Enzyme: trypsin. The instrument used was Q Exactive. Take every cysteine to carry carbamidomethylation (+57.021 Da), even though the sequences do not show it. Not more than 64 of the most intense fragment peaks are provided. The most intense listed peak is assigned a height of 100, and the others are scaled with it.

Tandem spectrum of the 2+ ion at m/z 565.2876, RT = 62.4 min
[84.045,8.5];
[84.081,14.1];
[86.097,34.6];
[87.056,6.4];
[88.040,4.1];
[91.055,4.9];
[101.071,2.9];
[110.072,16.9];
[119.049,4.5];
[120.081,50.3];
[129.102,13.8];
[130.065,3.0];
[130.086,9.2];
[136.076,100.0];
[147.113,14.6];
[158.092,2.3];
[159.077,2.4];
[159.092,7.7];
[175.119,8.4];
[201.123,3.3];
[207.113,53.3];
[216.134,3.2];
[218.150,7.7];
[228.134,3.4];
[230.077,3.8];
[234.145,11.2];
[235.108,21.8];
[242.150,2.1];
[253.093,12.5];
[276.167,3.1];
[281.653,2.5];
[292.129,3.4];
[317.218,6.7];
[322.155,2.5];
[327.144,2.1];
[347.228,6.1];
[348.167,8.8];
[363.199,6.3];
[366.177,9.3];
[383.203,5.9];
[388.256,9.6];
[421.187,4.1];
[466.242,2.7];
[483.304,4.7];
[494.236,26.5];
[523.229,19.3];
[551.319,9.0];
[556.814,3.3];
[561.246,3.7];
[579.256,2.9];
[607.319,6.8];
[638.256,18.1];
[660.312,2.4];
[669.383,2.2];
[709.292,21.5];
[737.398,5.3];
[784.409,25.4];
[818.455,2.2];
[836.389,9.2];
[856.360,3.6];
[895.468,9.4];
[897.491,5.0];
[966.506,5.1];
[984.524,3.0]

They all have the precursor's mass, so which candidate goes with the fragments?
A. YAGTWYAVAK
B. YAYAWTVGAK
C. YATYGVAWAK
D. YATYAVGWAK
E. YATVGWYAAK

YAGTWYAVAK, labeled A. Matches among the b and y ions: 11 for A, 5 for B, 5 for C, 5 for D and 5 for E.

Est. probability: 0.99
Interpreted peaks: 136.076 Imm-Y | 207.113 a2 | 235.108 b2 | 147.113 y1 | 84.081 Imm-K-NH3 | 129.102 y1-H2O | 388.256 y4 | 895.468 y8 | 130.086 y1-NH3 | 551.319 y5 | 159.092 Imm-W | 218.150 y2 | 317.218 y3 | 737.398 y6 | 966.506 y9 | 421.187 WYA internal | 561.246 b5-H2O | 292.129 b3 | 201.123 y2-NH3 | 579.256 b5 | 242.150 AVA internal